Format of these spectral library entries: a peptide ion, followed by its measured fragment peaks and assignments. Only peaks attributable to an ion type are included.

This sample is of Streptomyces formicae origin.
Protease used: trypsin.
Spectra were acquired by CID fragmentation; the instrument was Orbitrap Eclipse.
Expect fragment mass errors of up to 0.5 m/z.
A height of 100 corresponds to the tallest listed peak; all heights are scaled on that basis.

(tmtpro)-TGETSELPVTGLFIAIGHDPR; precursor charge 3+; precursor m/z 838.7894
272.1:15 <y(2)>, 581.3:5 <y(5)>, 679.8:5 <b(11)-H2O(2+)>, 694.4:3 <y(6)>
765.4:5 <y(7)>, 878.5:2 <y(8)>, 909.5:4 <b(6)>, 910.4:2 <b(6) iso1>
1022.5:11 <b(7)>, 1023.5:7 <b(7) iso1>, 1025.6:3 <y(9)>, 1026.5:3 <y(19)(2+)>
1122.5:100 <b(19)(2+)>
Conf.: 0.99

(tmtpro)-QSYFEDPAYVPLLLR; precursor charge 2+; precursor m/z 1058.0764
433.3:9 <b(1)>, 611.4:15 <y(5)>, 612.3:7 <y(5) iso1>, 655.3:3 <a(3)>
683.5:6 <b(3)>, 710.4:5 <y(6)>, 830.5:7 <b(4)>, 831.6:3 <b(4) iso1>
959.5:14 <b(5)>, 960.5:8 <b(5) iso1>, 1041.6:100 <y(9)>, 1074.5:65 <b(6)>
1156.7:5 <y(10)>, 1285.7:4 <y(11)>, 1405.7:5 <b(9)>, 1432.7:4 <y(12)>
1504.7:10 <b(10)>, 1682.9:4 <y(14)>
Conf.: 0.99

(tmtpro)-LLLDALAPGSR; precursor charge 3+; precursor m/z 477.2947
208.6:8 <y(4)(2+)>, 300.7:2 <y(6)(2+)>, 319.3:2 <y(3)>, 415.8:43 <b(5)(2+)>
416.2:100 <y(4)>, 463.3:4 <b(6)-H2O(2+)>, 487.3:34 <y(5)>, 488.2:3 <y(5) iso1>
507.9:92 <b(7)(2+)>, 531.4:3 <b(2)>, 600.3:10 <y(6)>, 601.3:3 <y(6) iso1>
759.6:8 <b(4)>, 830.5:42 <b(5)>, 831.5:9 <b(5) iso1>, 1014.7:2 <b(7)>
Conf.: 0.99

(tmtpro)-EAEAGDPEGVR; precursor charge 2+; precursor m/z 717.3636
331.2:3 <y(3)>, 434.3:4 <b(1)>, 505.3:2 <b(2)>, 539.3:2 <y(5)-H2O>
557.3:96 <y(5)>, 606.3:1 <a(3)>, 634.3:4 <b(3)>, 705.5:2 <b(4)>
708.4:4 <prec-H2O(2+)>, 800.4:4 <y(8)>, 877.4:100 <b(6)>, 878.4:10 <b(6) iso1>
1000.6:4 <y(10)>, 1103.6:4 <b(8)>, 1259.7:1 <b(10)>
Conf.: 0.99